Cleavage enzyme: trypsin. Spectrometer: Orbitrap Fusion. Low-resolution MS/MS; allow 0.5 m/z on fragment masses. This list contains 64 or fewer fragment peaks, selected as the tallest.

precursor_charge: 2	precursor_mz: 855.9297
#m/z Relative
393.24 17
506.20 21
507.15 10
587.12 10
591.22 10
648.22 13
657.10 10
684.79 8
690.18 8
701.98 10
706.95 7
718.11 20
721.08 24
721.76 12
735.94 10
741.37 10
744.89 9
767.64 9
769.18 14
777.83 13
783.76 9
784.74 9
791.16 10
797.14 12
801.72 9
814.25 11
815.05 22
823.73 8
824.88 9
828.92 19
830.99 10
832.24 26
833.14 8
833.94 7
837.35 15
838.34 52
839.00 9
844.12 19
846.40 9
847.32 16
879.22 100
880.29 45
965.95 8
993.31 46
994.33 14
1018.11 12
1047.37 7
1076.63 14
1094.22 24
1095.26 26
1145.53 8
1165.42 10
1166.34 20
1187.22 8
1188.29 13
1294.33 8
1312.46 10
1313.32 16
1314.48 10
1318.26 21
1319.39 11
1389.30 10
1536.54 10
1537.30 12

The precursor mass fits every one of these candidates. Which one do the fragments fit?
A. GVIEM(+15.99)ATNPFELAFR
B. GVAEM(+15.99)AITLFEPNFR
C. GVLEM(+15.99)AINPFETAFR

Choose A, GVIEM(+15.99)ATNPFELAFR. Count of matched b and y ions: 16 for A, 3 for B and 11 for C.

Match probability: 99%
What each peak is:
  393.24 y3
  506.20 y4
  690.18 a7
  718.11 b7
  721.08 y12^2
  777.83 y13^2
  814.25 b8-H2O
  832.24 b8
  833.14 b8 isotope
  879.22 y7
  880.29 y7 isotope
  993.31 y8
  994.33 y8 isotope
  1094.22 y9
  1165.42 y10
  1187.22 b11-H2O
  1188.29 b11-NH3
  1294.33 y11-H2O
  1312.46 y11
  1318.26 b12
  1319.39 b12 isotope
  1389.30 b13
  1536.54 b14